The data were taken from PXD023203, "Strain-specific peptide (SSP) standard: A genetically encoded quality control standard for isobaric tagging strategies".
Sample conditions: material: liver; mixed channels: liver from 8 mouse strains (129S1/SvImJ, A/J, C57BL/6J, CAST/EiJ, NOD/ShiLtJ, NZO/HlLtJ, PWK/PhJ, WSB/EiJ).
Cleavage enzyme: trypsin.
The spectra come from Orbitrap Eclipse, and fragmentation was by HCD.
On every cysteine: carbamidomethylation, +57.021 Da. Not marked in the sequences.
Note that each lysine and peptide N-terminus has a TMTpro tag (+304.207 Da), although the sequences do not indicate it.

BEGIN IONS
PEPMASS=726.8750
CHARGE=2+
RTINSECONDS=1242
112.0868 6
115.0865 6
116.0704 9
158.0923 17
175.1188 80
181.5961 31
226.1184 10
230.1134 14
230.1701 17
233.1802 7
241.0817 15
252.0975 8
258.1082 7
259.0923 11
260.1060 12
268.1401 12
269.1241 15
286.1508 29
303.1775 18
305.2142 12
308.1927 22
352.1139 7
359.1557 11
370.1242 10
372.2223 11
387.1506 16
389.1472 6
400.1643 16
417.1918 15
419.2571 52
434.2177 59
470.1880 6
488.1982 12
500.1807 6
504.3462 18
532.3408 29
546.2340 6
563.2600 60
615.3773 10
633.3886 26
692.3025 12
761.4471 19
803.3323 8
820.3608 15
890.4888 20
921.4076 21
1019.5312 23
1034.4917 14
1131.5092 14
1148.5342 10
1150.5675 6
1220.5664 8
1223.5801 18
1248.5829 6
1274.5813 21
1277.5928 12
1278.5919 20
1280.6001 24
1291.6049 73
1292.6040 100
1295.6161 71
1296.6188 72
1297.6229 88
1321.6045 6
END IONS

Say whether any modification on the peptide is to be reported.
Nope.

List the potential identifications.
NLTQEEMQR
Reliability: secure
Competing matches: nothing close

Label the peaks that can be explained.
112.0868 [imm(R-NH3)], 158.0923 [y1-NH3], 175.1188 [y1], 286.1508 [y2-NH3], 303.1775 [y2], 305.2142 [intact tag], 359.1557 [int. TQE], 387.1506 [int. QEE], 389.1472 [int. EMQ], 417.1918 [y3-NH3], 419.2571 [b1], 434.2177 [y3], 488.1982 [int. TQEE], 504.3462 [a2], 532.3408 [b2], 546.2340 [y4-NH3], 563.2600 [y4], 615.3773 [b3-H2O], 633.3886 [b3], 692.3025 [y5], 761.4471 [b4], 803.3323 [y6-NH3], 820.3608 [y6], 890.4888 [b5], 921.4076 [y7], 1019.5312 [b6], 1034.4917 [y8], 1150.5675 [b7]

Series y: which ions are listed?
y1, y2, y3, y4, y5, y6, y7 and y8.

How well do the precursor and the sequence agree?
The error is -0.6 ppm, given a calculated m/z of 726.8754.

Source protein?
Eukaryotic translation initiation factor 3 subunit A (Eif3a, P23116), residues 309 to 317.

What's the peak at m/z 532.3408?
For m/z 532.3408, the assignment is b2: the first 2 residues (NL), charge 1+.